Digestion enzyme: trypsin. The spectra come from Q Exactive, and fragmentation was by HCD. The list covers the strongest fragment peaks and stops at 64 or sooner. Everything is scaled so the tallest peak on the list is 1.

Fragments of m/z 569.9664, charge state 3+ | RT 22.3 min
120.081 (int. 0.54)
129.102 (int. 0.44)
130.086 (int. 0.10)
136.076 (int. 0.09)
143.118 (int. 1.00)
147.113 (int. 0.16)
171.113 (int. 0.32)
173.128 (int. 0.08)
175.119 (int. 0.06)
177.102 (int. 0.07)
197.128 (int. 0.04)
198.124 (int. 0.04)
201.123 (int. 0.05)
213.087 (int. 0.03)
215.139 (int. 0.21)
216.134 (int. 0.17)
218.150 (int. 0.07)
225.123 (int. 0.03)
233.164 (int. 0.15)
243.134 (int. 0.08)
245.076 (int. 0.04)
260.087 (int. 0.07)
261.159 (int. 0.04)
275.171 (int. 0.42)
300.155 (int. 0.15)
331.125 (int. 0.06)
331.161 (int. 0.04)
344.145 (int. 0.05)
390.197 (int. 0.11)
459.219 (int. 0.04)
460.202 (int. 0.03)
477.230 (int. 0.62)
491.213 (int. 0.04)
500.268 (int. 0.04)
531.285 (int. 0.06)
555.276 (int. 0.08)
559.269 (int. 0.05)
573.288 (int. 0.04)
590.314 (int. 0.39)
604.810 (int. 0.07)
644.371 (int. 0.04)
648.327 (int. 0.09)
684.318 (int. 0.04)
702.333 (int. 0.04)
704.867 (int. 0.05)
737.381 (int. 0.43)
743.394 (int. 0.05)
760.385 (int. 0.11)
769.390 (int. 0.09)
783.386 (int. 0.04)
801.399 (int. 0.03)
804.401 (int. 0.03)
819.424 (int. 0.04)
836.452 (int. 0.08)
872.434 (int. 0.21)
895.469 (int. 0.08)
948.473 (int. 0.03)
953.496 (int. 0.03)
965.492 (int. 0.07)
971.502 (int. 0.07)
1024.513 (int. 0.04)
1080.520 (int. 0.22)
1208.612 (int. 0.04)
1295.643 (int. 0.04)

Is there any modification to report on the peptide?
No, there is none to report.

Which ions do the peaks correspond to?
143.12 is a2; 477.23 is y5; 120.08 is imm(F); 129.10 is y1-H2O; 737.38 is y7; 275.17 is y3; 590.31 is y6; 171.11 is b2; 1080.52 is y10; 215.14 is int. IE-CO; 872.43 is b8; 216.13 is int. SK; 147.11 is y1; 300.16 is b3; 233.16 is int. FI-CO; 390.20 is y4; 760.39 is y14-H2O++; 130.09 is y1-NH3; 648.33 is y12++; 769.39 is y14++; 243.13 is int. IE; 836.45 is y8; 971.50 is b9; 965.49 is y9; 218.15 is y2; 260.09 is int. SDG; 604.81 is y11++; 331.13 is int. SDGA; 201.12 is y2-NH3; 344.15 is int. DEV; 743.39 is b7; 704.87 is y13++; 1208.61 is y11; 198.12 is int. SK-H2O; 331.16 is int. SKD; 245.08 is int. DE; 1295.64 is y12; 573.29 is y6-NH3; 491.21 is int. DEVF; 459.22 is y5-H2O; 819.42 is y8-NH3; 261.16 is int. FI; 500.27 is b5; 460.20 is y5-NH3; 225.12 is int. IE-H2O; 948.47 is y9-NH3; 953.50 is b9-H2O

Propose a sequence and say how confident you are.
1. GIELSKDEVFISDGAK: 99%